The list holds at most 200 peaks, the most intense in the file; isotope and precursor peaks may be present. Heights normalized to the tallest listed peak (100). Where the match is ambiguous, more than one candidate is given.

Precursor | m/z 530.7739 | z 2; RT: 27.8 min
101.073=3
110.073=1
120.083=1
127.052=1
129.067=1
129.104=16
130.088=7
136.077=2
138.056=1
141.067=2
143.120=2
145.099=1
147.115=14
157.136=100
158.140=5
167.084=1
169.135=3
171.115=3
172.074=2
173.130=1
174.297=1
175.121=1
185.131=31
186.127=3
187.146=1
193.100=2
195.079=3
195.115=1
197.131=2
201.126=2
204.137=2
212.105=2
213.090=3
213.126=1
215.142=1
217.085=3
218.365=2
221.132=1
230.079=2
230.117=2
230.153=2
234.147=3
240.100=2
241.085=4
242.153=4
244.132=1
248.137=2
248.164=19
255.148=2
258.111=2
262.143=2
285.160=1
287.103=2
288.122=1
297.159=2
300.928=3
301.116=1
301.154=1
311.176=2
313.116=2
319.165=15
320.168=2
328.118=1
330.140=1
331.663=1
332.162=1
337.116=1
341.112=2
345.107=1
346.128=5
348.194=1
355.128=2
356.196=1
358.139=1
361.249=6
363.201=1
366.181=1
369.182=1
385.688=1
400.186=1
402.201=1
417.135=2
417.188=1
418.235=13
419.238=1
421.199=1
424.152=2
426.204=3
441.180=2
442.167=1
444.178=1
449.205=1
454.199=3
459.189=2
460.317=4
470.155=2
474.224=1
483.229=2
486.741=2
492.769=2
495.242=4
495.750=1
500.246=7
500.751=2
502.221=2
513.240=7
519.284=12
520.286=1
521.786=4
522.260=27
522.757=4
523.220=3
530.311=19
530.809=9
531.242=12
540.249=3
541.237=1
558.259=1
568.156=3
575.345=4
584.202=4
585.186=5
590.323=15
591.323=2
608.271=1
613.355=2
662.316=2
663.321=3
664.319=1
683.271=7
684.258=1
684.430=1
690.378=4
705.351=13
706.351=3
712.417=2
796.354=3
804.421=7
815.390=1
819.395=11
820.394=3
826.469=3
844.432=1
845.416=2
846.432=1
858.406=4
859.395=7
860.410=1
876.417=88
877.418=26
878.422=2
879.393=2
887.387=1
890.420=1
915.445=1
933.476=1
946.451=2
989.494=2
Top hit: ALGNDATVGDK
Assignment confidence: 99%
Alternative assignments: n/a
Theoretical neutral mass: 1059.5197 Da
Error: +12.8 ppm
Explained intensity: 61%
Bonds covered: 10 of 10
Taxon: Leuconostoc gasicomitatum
Order not shown by the fragments: none
Assigned peaks: 129.104 is y1-H2O; 130.088 is y1-NH3; 143.120 is LG-CO internal; 147.115 is y1; 157.136 is a2; 158.140 is a2 iso1; 171.115 is LG internal; 172.074 is GN internal; 173.130 is TV-CO internal; 185.131 is b2; 201.126 is TV internal; 230.079 is ND internal; 242.153 is b3; 244.132 is y2-H2O; 262.143 is y2; 285.160 is LGN internal; 287.103 is GND internal; 288.122 is DAT internal; 301.116 is NDA internal; 301.154 is y3-H2O; 319.165 is y3; 320.168 is y3 iso1; 356.196 is b4; 358.139 is GNDA internal; 400.186 is LGND internal; 418.235 is y4; 419.238 is y4 iso1; 454.199 is b5-NH3; 486.741 is y10-NH3++; 519.284 is y5; 520.286 is y5 iso1; 522.260 is p-NH3++; 522.757 is p-NH3++ iso1; 590.323 is y6; 591.323 is y6 iso1; 705.351 is y7; 706.351 is y7 iso1; 819.395 is y8; 820.394 is y8 iso1; 858.406 is y9-H2O; 859.395 is y9-NH3; 876.417 is y9; 877.418 is y9 iso1; 878.422 is y9 iso2; 989.494 is y10
Likely interfering peptide: QENDDVITK (2+), giving 248.164 is y2; 258.111 is b2; 361.249 is y3; 460.317 is y4; 575.345 is y5; 690.378 is y6; 804.421 is y7

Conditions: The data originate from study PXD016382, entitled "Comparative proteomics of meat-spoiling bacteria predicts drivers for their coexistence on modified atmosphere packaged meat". Experimental condition: material: bacterial cells; medium: meat simulation medium; time: exponential growth phase. enzyme=trypsin. The mass spectrometer used was Q Exactive HF-X, with HCD as the fragmentation method.